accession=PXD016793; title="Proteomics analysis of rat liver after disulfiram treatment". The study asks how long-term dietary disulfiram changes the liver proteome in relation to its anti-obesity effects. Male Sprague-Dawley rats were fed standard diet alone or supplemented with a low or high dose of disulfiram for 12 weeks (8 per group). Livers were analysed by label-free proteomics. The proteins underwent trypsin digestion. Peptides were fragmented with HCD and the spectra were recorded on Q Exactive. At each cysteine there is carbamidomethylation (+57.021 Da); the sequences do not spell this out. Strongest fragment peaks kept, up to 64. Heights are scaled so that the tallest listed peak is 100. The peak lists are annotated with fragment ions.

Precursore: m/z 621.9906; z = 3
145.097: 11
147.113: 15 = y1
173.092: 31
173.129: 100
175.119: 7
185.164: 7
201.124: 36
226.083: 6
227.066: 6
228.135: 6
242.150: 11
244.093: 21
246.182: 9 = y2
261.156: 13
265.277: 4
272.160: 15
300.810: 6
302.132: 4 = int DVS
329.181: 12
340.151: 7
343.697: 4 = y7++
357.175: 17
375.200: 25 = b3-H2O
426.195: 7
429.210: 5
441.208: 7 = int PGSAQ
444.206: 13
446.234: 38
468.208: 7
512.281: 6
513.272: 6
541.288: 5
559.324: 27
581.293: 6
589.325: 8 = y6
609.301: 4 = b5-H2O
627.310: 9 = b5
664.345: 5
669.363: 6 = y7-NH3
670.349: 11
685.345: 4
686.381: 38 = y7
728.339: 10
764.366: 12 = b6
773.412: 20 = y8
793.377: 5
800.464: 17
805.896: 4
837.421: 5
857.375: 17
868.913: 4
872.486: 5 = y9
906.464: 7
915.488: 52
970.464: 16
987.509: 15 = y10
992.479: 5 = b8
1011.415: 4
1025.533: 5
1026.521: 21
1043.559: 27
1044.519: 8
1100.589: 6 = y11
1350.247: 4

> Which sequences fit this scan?
KTYFSHIDVSPGSAQVK, 0.99